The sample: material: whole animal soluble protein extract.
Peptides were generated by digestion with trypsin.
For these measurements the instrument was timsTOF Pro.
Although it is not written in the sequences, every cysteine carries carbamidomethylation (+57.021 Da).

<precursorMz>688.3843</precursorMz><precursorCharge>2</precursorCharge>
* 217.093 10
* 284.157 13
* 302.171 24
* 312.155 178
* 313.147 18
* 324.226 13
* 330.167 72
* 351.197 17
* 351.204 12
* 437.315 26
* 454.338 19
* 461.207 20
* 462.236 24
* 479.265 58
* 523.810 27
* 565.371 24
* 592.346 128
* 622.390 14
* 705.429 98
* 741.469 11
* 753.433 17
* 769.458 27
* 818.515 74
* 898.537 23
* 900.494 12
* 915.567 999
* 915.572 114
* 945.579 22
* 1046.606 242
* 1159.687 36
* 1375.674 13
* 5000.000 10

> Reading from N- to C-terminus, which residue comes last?
Residue: lysine (K).

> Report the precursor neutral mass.
1374.754 Da. Working: subtract the proton mass 1.00728 from the m/z, then multiply by 2.

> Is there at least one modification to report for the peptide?
No, none.

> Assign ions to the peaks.
y3 +GFK = 351.204 | y4 +Q = 479.265 | y5 +L = 592.346 | y6 +I = 705.429 | y7 +L = 818.515 | y8 +P = 915.567 | y9 +M = 1046.606 | y9 2+ = 523.810 | y10 +I = 1159.687 | b3 +DTI = 330.167 | b4 +M = 461.207 | y4-NH3 = 462.236 | y8-NH3 = 898.537 | b3-H2O = 312.155 | a3 = 302.171 | internal-PLI = 324.226 | internal-PLIL = 437.315 | internal-PLILQ = 565.371 | internal-PLILQG = 622.390

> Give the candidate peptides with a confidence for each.
1. DTIMPLILQGFK | very strong

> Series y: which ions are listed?
y3, y4, y5, y6, y7, y8, y9 and y10.

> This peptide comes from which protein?
Selenide, water dikinase (EDS130_LOCUS8830, A0A813YBK9, Adineta ricciae), residues 125 to 136 (not unique: other genes encoding it, 11).

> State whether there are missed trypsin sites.
No missed cleavages.

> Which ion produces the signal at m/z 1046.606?
mz=1046.606; ion=y9; description=the last 9 residues (MPLILQGFK), charge 1+